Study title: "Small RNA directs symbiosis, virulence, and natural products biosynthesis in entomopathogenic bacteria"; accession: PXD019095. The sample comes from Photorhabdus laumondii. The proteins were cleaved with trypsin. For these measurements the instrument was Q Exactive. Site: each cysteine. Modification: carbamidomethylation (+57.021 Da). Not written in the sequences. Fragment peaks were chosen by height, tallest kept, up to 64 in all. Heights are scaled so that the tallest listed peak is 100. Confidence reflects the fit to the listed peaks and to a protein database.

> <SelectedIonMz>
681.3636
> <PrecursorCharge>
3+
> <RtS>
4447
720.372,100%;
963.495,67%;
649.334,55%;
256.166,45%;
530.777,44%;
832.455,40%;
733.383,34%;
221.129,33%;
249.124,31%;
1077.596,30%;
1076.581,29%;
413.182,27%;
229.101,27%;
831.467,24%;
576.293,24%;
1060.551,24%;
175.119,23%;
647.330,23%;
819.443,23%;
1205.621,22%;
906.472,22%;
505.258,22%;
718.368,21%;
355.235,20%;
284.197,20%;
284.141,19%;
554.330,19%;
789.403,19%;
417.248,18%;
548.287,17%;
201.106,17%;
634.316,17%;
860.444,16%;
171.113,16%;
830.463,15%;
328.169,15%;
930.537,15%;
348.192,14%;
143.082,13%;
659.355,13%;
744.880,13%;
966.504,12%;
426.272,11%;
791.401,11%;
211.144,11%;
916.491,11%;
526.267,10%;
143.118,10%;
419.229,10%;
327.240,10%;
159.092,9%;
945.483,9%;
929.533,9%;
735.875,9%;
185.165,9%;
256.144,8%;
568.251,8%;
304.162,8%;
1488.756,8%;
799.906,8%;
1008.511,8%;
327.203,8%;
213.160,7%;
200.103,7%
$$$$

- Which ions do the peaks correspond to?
  175.119  y1 +R
304.162  y2 +E
417.248  y3 +L
548.287  y4 +M
649.334  y5 +T
720.372  y6 +A
819.443  y7 +V
906.472  y8 +S
963.495  y9 +G
1076.581  y10 +L
1205.621  y11 +E
1488.756  y13 +PW
744.880  y13++
143.082  b2 +AA
256.166  b3 +L
355.235  b4 +V
426.272  b5 +A
554.330  b6 +Q
966.504  b9 +PWE
945.483  y9-H2O
735.875  y13-H2O++
799.906  y14-H2O++
327.240  a4
143.118  internal-VA-CO
171.113  internal-VA
185.165  internal-LV-CO
200.103  internal-AQ
213.160  internal-LV
256.144  internal-PW-CO
284.141  internal-PW
284.197  internal-ALV
413.182  internal-PWE
526.267  internal-PWEL
159.092  W immonium
1077.596  y10 isotope

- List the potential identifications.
  AALVAQPWELGSVATMLER
Probability correct: 0.99

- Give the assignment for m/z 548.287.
  The ion y4 gives the peak at m/z 548.287; it corresponds to the last 4 residues (MLER), charge 1+.